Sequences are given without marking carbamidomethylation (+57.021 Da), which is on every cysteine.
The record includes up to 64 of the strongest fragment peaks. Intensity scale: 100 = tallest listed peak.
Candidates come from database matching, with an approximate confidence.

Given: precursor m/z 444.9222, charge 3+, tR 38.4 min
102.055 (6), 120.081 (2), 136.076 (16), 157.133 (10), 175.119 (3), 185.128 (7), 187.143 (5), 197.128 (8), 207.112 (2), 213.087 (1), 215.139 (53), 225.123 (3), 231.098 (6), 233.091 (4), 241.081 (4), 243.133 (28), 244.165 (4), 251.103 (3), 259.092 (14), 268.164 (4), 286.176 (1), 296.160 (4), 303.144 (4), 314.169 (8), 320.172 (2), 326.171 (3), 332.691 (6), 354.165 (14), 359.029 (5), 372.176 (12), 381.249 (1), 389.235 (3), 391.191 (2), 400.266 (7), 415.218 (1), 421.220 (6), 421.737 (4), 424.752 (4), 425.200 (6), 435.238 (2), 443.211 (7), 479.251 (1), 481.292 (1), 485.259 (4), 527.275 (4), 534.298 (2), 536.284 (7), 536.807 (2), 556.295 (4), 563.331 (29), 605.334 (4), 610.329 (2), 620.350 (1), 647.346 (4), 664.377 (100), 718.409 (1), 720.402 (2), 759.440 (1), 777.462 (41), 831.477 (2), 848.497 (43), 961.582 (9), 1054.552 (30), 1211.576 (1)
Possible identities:
  LEELAITYRPK | 99%
Formula: C61H101N15O18
Calculated mass: 1331.7449 Da
Backbone bonds with an ion: 8 of 10
Protein match: Serine hydroxymethyltransferase (SMACR_07643, A0A8S8ZYD5)
Protein positions: 238-248
Taxon: Sordaria macrospora
Measured neutral mass: 1331.745 Da
Order taken from the database: L1-E2, P10-K11
Annotated peaks: imm(E) 102.055, imm(Y) 136.076, internal LA-CO 157.133, internal LA 185.128, a2 215.139, b2-H2O 225.123, internal EE-CO 231.098, internal EE-H2O 241.081, b2 243.133, y2 244.165, internal EE 259.092, internal AIT-H2O 268.164, internal AIT 286.176, internal ELA-H2O 296.160, internal ELA 314.169, internal YR 320.172, y5^2 332.691, b3-H2O 354.165, b3 372.176, y6^2 389.235, y3 400.266, internal TYR 421.220, y7^2 424.752, internal EELA 443.211, y8^2 481.292, b4 485.259, y9-H2O^2 536.807, b5 556.295, y4 563.331, y5-NH3 647.346, y5 664.377, y6 777.462, y7-NH3 831.477, y7 848.497, y8 961.582

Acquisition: The sample was obtained from Sordaria macrospora. Recorded for this sample: strain: R19027 (wild type); genotype: wild type; genome: PRJNA391581; material: mycelium; time: 7 days; medium: BMM liquid medium; method: trypsin digestion, pH 8. For digestion, trypsin was used.